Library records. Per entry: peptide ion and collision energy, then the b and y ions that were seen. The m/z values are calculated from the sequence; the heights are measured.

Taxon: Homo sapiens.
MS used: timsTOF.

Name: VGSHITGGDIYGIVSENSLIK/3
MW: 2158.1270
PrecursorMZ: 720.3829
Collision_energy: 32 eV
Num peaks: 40
260.20 11 y2+
373.28 9 y3+
381.19 4 b4+
412.70 12 b9++
445.25 23 y8++
460.31 11 y4+
469.24 29 b10++
494.27 7 b5+
501.80 12 y9++
530.31 5 y10++
550.77 10 b11++
574.36 22 y5+
579.28 62 b12++
595.32 9 b6+
611.84 12 y11++
635.82 16 b13++
652.34 8 b7+
668.38 12 y12++
685.36 10 b14++
703.40 27 y6+
709.36 5 b8+
754.40 5 y14++
790.43 100 y7+
793.40 6 b16++
824.39 32 b9+
833.44 6 y16++
850.42 4 b17++
889.50 75 y8+
889.98 6 y17++
893.93 19 b18++
937.47 34 b10+
950.48 7 b19++
1002.58 7 y9+
1007.02 4 b20++
1059.60 17 y10+
1100.54 6 b11+
1157.56 19 b12+
1222.67 12 y11+
1270.64 4 b13+
1369.71 6 b14+

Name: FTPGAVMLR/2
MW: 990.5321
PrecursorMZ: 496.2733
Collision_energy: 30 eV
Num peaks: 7
419.24 35 y3+
518.31 54 y4+
573.30 19 b6+
589.35 23 y5+
646.37 38 y6+
743.42 100 y7+
844.47 48 y8+

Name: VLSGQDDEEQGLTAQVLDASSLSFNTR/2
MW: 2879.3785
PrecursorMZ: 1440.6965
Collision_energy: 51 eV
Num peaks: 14
276.17 100 y2+
390.21 53 y3+
537.28 66 y4+
624.31 54 y5+
715.33 59 b7+
911.46 30 y8+
973.41 26 b9+
1097.52 18 y10+
1101.47 71 b10+
1210.61 40 y11+
1271.57 33 b12+
1309.67 54 y12+
1443.66 57 b14+
1609.82 28 y15+

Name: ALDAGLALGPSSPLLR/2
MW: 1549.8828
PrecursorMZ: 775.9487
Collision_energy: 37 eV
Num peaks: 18
300.16 80 b3+
371.19 59 b4+
401.29 38 y3+
428.21 58 b5+
498.34 62 y4+
541.30 48 b6+
585.37 54 y5+
612.34 70 b7+
725.42 57 b8+
769.46 52 y7+
782.44 100 b9+
826.48 98 y8+
939.56 46 y9+
1010.60 41 y10+
1053.56 38 b12+
1123.68 33 y11+
1180.70 74 y12+
1251.74 30 y13+

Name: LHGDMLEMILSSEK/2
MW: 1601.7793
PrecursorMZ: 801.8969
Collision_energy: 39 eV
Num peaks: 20
251.15 51 b2+
308.17 60 b3+
363.19 100 y3+
423.20 57 b4+
450.22 85 y4+
554.24 51 b5+
563.30 23 y5+
667.32 40 b6+
676.39 27 y6+
796.37 36 b7+
807.43 42 y7+
927.41 64 b8+
936.47 47 y8+
1040.49 34 b9+
1049.55 45 y9+
1153.57 20 b10+
1180.60 29 y10+
1295.62 27 y11+
1352.64 22 y12+
1456.68 19 b13+

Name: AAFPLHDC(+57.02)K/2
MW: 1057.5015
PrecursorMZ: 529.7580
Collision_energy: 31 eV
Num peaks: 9
290.15 45 b3+
422.17 38 y3+
500.29 26 b5+
559.23 50 y4+
672.31 49 y5+
752.37 26 b7+
769.37 100 y6+
916.43 9 y7+
987.47 12 y8+

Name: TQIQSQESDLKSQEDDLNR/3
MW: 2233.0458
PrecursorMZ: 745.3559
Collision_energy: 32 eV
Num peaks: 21
230.11 41 b2+
343.20 31 b3+
402.25 19 y3+
517.27 17 y4+
552.77 59 y9++
558.29 41 b5+
609.31 51 y10++
632.30 30 y5+
710.34 37 y12++
761.34 42 y6+
774.86 59 y13++
838.89 53 y14++
859.40 37 b15++
882.41 100 y15++
902.42 9 b8+
946.44 35 y16++
976.43 36 y8+
1002.98 57 y17++
1017.45 46 b9+
1104.53 20 y9+
1130.53 38 b10+

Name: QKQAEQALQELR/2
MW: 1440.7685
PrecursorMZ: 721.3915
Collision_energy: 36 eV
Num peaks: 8
288.20 100 y2+
456.26 82 b4+
658.39 97 y5+
713.36 99 b6+
784.39 67 b7+
986.53 70 y8+
1057.56 54 y9+
1267.66 90 b11+

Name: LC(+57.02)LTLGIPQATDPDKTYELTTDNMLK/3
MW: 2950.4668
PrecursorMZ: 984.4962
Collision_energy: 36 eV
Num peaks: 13
387.21 53 b3+
488.25 85 b4+
505.28 85 y4+
658.36 51 b6+
721.35 44 y6+
771.44 55 b7+
834.91 100 y14++
1091.02 50 y19++
1147.56 45 y20++
1176.08 33 y21++
1283.14 47 y23++
1283.67 43 b12+
1339.68 55 y24++

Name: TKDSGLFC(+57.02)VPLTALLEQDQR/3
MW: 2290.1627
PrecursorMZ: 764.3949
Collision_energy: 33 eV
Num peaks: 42
303.18 14 y2+
345.18 16 b3+
394.70 21 y6++
418.20 12 y3+
432.21 7 b4+
451.24 18 y7++
455.21 26 b8++
489.23 12 b5+
504.74 20 b9++
537.28 10 y9++
546.26 27 y4+
553.27 21 b10++
602.31 29 b6+
609.81 27 b11++
642.35 39 y11++
660.34 14 b12++
675.31 100 y5+
691.89 11 y12++
695.86 28 b13++
749.38 20 b7+
752.40 19 b14++
771.90 17 y13++
788.39 35 y6+
808.94 18 b15++
845.44 14 y14++
873.46 7 b16++
901.47 16 y7+
909.41 23 b8+
930.49 9 y16++
937.49 23 b17++
972.51 14 y8+
995.00 11 b18++
1008.48 21 b9+
1031.52 10 y18++
1073.56 9 y9+
1095.56 8 y19++
1186.64 9 y10+
1218.62 8 b11+
1283.70 9 y11+
1319.67 8 b12+
1390.70 11 b13+
1503.79 10 b14+

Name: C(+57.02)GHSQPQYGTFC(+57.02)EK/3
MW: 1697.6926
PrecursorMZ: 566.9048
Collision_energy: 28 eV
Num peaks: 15
334.13 100 b6++
398.16 39 b7++
436.19 61 y3+
565.25 31 y9++
570.21 92 b5+
583.25 33 y4+
632.26 66 b11++
667.26 34 b6+
684.30 49 y5+
741.32 72 y6+
741.33 55 y12++
795.32 68 b7+
904.39 92 y7+
1015.41 33 b9+
1032.45 40 y8+

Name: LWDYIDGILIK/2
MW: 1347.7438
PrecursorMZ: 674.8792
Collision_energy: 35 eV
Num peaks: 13
300.17 28 b2+
373.28 27 y3+
415.20 32 b3+
543.39 45 y5+
578.26 67 b4+
658.41 72 y6+
691.34 41 b5+
771.50 24 y7+
934.56 31 y8+
976.48 52 b8+
1049.59 100 y9+
1089.56 58 b9+
1235.67 22 y10+

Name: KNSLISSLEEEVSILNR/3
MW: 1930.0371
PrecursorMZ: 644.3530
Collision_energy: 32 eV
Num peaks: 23
243.15 28 b2+
289.16 50 y2+
402.25 35 y3+
443.26 31 b4+
480.26 46 y8++
486.77 40 b9++
515.33 53 y4+
551.29 39 b10++
556.35 38 b5+
602.36 100 y5+
643.38 25 b6+
665.35 31 b12++
701.43 65 y6+
730.41 28 b7+
801.44 17 y14++
830.47 26 y7+
843.49 21 b8+
844.96 24 y15++
959.52 32 y8+
972.54 38 b9+
1088.56 17 y9+
1101.58 20 b10+
1230.62 20 b11+

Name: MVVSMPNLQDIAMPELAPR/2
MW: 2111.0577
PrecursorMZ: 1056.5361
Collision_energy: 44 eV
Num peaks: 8
330.18 56 b3+
343.21 100 y3+
417.22 38 b4+
548.26 29 b5+
682.39 55 y6+
813.43 43 y7+
884.47 40 y8+
1115.52 61 b10+